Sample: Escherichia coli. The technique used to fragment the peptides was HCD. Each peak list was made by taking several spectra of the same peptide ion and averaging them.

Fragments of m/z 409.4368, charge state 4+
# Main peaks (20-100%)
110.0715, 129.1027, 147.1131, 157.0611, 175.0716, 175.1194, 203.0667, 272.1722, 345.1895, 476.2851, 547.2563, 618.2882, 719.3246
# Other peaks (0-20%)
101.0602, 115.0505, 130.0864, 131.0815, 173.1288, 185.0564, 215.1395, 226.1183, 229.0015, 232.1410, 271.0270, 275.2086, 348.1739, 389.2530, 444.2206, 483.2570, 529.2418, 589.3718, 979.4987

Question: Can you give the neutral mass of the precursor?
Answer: Mass (neutral) 1633.718 Da, computed as (m/z − 1.00728) × 4.

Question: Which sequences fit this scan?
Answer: SDDNSHSSDTISNKK
P(correct): 99%

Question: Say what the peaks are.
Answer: 476.29 y4; 129.10 y1-H2O; 147.11 y1; 203.07 b2; 175.07 a2; 110.07 imm(H); 130.09 y1-NH3; 185.06 b2-H2O; 589.37 y5; 275.21 y2; 389.25 y3; 979.50 y9

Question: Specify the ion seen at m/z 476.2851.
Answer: m/z 476.2851 is identified as y4, representing the last 4 residues (SNKK), charge 1+.

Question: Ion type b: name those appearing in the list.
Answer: b2.

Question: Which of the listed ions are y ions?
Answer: y1, y2, y3, y4, y5 and y9.